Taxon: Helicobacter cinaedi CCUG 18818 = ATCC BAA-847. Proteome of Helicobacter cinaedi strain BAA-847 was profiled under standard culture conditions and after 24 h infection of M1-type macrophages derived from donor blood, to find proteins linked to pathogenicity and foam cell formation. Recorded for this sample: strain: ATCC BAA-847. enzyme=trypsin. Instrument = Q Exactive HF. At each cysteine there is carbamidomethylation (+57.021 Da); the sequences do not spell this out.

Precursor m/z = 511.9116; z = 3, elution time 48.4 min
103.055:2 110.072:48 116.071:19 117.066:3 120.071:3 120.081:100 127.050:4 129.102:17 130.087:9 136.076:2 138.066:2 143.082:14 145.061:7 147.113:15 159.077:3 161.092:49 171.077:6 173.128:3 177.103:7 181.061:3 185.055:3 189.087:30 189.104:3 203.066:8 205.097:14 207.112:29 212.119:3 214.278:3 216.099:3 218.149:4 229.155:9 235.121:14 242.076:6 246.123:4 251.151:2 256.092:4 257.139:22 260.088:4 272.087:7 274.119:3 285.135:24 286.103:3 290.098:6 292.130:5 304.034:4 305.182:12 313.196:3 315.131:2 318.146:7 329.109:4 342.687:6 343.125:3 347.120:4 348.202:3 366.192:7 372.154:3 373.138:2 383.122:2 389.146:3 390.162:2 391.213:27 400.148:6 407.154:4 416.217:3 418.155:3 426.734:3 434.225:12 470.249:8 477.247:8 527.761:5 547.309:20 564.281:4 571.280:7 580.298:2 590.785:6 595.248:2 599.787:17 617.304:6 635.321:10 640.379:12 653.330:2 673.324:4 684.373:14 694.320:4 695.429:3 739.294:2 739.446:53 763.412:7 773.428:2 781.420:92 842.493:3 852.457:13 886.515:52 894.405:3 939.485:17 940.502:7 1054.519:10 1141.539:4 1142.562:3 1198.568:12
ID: TSFGSDSAPHLESAK
Confidence: 0.99
Backbone bonds with an ion: 13 of 14 | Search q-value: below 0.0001 | Source protein: Dihydroorotase (pyrC_2, A0AAI8QGB6) | Protein's organism: Helicobacter cinaedi | Measured neutral mass: 1532.713 Da | Order taken from the database: T1-S2
Annotation: 110.072 (imm. H), 117.066 (internal-GS-CO), 120.081 (imm. F), 127.050 (internal-GS-H2O), 129.102 (y(1)-H2O), 130.087 (y(1)-NH3), 145.061 (internal-GS), 147.113 (y(1)), 159.077 (internal-SA), 161.092 (a(2)), 171.077 (b(2)-H2O), 177.103 (internal-FG-CO), 185.055 (internal-SD-H2O), 189.087 (b(2)), 203.066 (internal-SD), 205.097 (internal-FG), 218.149 (y(2)), 235.121 (internal-PH), 242.076 (internal-GSD-H2O), 251.151 (internal-HL), 260.088 (internal-GSD), 272.087 (internal-SDS-H2O), 274.119 (internal-SFG-H2O), 290.098 (internal-SDS), 292.130 (internal-SFG), 305.182 (y(3)), 318.146 (b(3)-H2O), 342.687 (y(6)++), 347.120 (internal-GSDS), 348.202 (internal-PHL), 391.213 (y(7)++), 407.154 (internal-FGSD), 416.217 (y(4)-H2O), 426.734 (y(8)++), 434.225 (y(4)), 470.249 (y(9)++), 477.247 (internal-PHLE), 527.761 (y(10)++), 547.309 (y(5)), 564.281 (internal-PHLES), 571.280 (y(11)++), 590.785 (y(12)-H2O++), 599.787 (y(12)++), 673.324 (y(13)++), 684.373 (y(6)), 763.412 (y(7)-H2O), 781.420 (y(7)), 852.457 (y(8)), 939.485 (y(9)), 1054.519 (y(10)), 1141.539 (y(11)), 1198.568 (y(12))